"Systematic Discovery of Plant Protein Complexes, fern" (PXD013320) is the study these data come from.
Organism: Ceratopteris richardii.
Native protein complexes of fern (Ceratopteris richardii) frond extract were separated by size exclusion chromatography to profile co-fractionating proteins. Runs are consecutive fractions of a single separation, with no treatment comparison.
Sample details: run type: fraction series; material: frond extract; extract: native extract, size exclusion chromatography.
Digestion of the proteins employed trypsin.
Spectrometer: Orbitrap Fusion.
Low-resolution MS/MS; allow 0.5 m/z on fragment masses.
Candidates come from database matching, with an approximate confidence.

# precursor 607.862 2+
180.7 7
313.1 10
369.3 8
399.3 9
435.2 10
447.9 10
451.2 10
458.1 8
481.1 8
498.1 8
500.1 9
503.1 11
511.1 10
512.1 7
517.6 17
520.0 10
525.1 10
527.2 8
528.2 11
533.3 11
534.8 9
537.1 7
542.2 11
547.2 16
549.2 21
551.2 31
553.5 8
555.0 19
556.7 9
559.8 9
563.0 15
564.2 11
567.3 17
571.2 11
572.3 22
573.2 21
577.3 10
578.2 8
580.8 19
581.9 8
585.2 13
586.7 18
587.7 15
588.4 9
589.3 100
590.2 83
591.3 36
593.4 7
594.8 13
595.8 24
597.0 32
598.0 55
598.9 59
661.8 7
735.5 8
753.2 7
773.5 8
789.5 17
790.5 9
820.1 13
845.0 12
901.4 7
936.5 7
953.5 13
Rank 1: IAQIPVSNLFL [0.30]; other [0.70]
Measured neutral mass: 1213.709 Da
Annotated peaks: 313.1 -> b3, 593.4 -> y5, 598.9 -> precursor-H2O++, 789.5 -> y7, 790.5 -> y7 13C, 936.5 -> b9